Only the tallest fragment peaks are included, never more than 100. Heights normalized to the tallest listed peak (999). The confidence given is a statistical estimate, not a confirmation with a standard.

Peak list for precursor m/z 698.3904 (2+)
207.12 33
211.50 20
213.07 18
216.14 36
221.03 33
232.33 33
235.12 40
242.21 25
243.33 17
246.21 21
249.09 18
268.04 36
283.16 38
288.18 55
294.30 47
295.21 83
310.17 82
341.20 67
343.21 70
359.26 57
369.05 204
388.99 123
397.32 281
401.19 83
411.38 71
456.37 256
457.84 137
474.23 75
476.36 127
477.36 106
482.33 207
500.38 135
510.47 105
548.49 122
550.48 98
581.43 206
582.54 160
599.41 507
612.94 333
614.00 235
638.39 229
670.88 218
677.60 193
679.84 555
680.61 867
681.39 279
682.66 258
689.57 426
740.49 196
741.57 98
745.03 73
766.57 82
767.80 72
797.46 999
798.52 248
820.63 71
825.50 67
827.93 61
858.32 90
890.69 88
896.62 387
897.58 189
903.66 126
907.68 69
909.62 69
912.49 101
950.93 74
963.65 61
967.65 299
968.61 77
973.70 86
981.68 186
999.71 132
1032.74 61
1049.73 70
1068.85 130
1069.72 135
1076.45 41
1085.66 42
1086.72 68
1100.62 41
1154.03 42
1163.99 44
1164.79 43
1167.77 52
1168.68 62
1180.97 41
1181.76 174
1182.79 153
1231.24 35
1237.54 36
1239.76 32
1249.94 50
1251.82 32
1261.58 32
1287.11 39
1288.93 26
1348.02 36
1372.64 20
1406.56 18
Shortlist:
1. TLLTAVGETISYK (99%)
Theoretical neutral mass: 1394.7657 Da; Mass error: +0.4 ppm; Backbone bonds with an ion: 8 of 12
What each peak is: 397.32 y(3), 510.47 y(4), 740.49 y(6), 797.46 y(7), 896.62 y(8), 967.65 y(9), 1181.76 y(11), 500.38 b(5), 599.41 b(6), 999.71 b(10), 1086.72 b(11), 411.38 b(4)-H2O, 482.33 b(5)-H2O, 581.43 b(6)-H2O, 638.39 b(7)-H2O, 981.68 b(10)-H2O, 310.17 y(2) or b(3)-H2O, 689.57 precursor-H2O 2+, 741.57 y(6) M+1, 798.52 y(7) M+1, 897.58 y(8) M+1, 968.61 y(9) M+1, 1182.79 y(11) M+1

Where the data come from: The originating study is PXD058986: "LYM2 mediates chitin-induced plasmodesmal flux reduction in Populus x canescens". The material is from Populus tremula x Populus alba. Experimental condition: strain: INRA 717-1B4; material: leaf; extract: chitin bead affinity pull-down, SDS-PAGE gel slice in-gel tryptic digest. Proteolysis was carried out with trypsin. Analysis was carried out on LTQ Orbitrap Velos. Low-resolution MS/MS; allow 0.5 m/z on fragment masses.